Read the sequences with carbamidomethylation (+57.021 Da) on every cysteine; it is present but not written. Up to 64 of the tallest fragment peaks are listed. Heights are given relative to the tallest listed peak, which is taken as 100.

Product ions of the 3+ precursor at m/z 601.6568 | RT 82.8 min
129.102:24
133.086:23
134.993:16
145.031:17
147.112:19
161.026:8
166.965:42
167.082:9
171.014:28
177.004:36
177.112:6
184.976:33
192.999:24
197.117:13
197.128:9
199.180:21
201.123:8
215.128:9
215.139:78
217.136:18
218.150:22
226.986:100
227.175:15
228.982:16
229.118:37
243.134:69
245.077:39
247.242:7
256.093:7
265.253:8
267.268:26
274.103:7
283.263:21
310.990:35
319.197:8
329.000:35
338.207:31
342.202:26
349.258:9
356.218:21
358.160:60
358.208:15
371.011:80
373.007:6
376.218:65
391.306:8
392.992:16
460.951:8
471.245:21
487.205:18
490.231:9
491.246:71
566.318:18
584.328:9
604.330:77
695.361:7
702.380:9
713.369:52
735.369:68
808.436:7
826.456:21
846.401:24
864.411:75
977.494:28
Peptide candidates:
#1 ELLLDEILEMLDGTAK (prob. 99%)
Modified residues: none
Elemental formula: C79H135N17O28S
Monoisotopic mass: 1801.9383 Da
Precursor mass error: +5.7 ppm
Matched intensity: 59%
Peak identities:
129.102	y1-18
147.112	y1
199.180	int(LL-28)
201.123	y2-17
215.139	a2
218.150	y2
227.175	int(LL)
229.118	int(LD)
243.134	b2
245.077	int(DE)
256.093	int(DGT-18)
274.103	int(DGT)
319.197	y3
338.207	b3-18
342.202	int(LLD)
356.218	b3
358.160	int(LDE)
358.208	y4-18
376.218	y4
471.245	int(LLDE)
491.246	y5
566.318	b5-18
584.328	b5
604.330	y6
695.361	b6-18
713.369	b6
735.369	y7
826.456	b7
846.401	y8-18
864.411	y8
977.494	y9

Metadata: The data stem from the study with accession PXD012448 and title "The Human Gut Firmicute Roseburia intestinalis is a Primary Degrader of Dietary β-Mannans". Sample source (organism): Roseburia intestinalis L1-82. Sample details: strain: L1-82; genome: PRJNA30005; medium: YCFA with 0.5% glucose; time: mid-exponential phase. Enzyme: trypsin. Fragmentation by HCD; spectra measured on Q Exactive.